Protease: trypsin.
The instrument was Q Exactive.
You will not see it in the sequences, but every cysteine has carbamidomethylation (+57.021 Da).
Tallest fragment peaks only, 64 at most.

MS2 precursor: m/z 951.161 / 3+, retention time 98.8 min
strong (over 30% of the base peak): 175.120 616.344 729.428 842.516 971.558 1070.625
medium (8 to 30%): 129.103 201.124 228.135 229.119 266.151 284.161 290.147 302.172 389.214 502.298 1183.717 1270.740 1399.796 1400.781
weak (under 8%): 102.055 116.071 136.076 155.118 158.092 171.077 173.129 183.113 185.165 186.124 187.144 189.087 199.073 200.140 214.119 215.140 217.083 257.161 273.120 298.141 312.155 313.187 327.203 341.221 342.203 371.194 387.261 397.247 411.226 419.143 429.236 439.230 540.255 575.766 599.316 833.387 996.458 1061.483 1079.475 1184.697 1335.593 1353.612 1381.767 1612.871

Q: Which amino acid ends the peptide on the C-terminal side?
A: The residue is arginine (R).

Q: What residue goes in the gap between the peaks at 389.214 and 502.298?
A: It works out to 113.084, which fits leucine or isoleucine (L/I) (residue mass 113.084).

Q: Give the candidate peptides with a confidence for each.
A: LSTLSSEDYTAAGGVESIVEILNLVDR
Assignment confidence: 99%
Close rivals: none found

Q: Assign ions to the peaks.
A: 175.120 y1, 290.147 y2, 389.214 y3, 502.298 y4, 616.344 y5, 729.428 y6, 842.516 y7, 971.558 y8, 1070.625 y9, 1183.717 y10, 1270.740 y11, 1399.796 y12, 201.124 b2, 302.172 b3, 833.387 b8, 996.458 b9, 1353.612 b14, 158.092 y1-17, 273.120 y2-17, 599.316 y5-17, 1381.767 y12-18, 183.113 b2-18, 284.161 b3-18, 397.247 b4-18, 1335.593 b14-18, 173.129 a2, 171.077 internal-ST-18, 187.144 internal-TL-28, 189.087 internal-ST, 199.073 internal-SE-18, 200.140 internal-LN-28, 214.119 internal-GGV, 215.140 internal-TL, 217.083 internal-SE, 228.135 internal-LN, 229.119 internal-VE, 327.203 internal-NLV, 341.221 internal-ILN, 342.203 internal-IVE, 419.143 internal-SSED, 429.236 internal-VESI, 102.055 imm(E), 136.076 imm(Y)